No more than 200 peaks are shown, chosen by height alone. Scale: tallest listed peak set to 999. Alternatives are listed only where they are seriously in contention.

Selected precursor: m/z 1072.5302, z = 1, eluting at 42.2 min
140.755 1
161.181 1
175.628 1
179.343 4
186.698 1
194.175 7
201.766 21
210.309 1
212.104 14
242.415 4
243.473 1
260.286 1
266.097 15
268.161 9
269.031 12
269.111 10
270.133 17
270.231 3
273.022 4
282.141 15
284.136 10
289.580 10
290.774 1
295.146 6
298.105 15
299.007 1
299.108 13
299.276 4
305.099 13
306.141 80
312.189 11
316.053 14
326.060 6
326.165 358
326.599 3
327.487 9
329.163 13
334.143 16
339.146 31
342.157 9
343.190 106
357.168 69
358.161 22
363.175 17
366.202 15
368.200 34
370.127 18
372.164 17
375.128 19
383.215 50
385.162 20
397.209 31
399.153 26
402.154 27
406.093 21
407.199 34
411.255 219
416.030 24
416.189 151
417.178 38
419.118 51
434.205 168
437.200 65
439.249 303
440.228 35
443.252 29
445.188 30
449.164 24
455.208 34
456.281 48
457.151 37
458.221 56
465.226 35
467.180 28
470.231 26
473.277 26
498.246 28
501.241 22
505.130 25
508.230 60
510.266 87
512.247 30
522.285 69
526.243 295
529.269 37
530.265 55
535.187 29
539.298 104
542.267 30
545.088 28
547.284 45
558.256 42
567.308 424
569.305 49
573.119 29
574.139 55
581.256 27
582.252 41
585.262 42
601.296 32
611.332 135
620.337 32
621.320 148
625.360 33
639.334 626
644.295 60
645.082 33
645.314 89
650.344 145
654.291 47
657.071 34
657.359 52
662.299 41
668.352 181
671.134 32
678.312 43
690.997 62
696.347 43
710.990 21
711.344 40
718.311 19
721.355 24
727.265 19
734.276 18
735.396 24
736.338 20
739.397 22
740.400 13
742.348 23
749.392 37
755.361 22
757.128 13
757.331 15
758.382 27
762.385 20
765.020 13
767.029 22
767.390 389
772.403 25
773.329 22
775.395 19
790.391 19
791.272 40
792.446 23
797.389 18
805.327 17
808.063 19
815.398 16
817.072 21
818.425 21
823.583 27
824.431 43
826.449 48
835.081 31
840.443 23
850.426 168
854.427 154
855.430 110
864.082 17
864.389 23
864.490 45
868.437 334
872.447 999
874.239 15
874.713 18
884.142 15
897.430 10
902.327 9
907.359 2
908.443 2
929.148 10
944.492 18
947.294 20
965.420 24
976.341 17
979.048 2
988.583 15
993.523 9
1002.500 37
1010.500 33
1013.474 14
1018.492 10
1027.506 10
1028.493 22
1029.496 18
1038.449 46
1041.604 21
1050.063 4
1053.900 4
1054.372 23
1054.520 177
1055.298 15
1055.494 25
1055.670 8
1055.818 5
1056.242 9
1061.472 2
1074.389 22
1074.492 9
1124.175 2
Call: AEPIDIQTW - 0.99
Calculated mass: 1071.5237 Da
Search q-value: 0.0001
Source protein: Acyl-CoA:lysophosphatidylglycerol acyltransferase 1 (LPGAT1, Q92604)
Species: Homo sapiens
Precursor neutral mass: 1071.523 Da
Stretches of unproven order: A1-E2
Fragment ions: 872.45 y7, 639.33 b6, 567.31 internal PIDIQ, 767.39 b7, 326.17 internal PID, 868.44 b8, 439.25 internal PIDI, 526.24 b5, 668.35 internal PIDIQT, 1054.52 prec-H2O, 434.21 y3, 850.43 b8-H2O, 854.43 y7-H2O, 416.19 y3-H2O, 621.32 b6-H2O, 611.33 a6, 855.43 y7-H2O isotope, 343.19 internal IQT, 306.14 y2, 508.23 b5-H2O, 644.30 y5-H2O, 458.22 internal DIQT, 530.27 y4-NH3, 547.28 y4, 662.30 y5, 529.27 y4-H2O, 749.39 b7-H2O, 455.21 internal EPID, 498.25 a5, 758.38 y6-NH3, 1055.49 prec-NH3, 840.44 a8, 739.40 a7, 775.40 y6, 740.40 a7 isotope

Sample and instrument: Sample from Homo sapiens. The sample: material: pleural effusion cells; clinical group: epithelioid malignant pleural mesothelioma; extract: HLA class I peptides (W6/32 immunoprecipitation). Peptides analyzed as is, no protease digest. Acquisition instrument: Bruker Daltonics timsTOF series.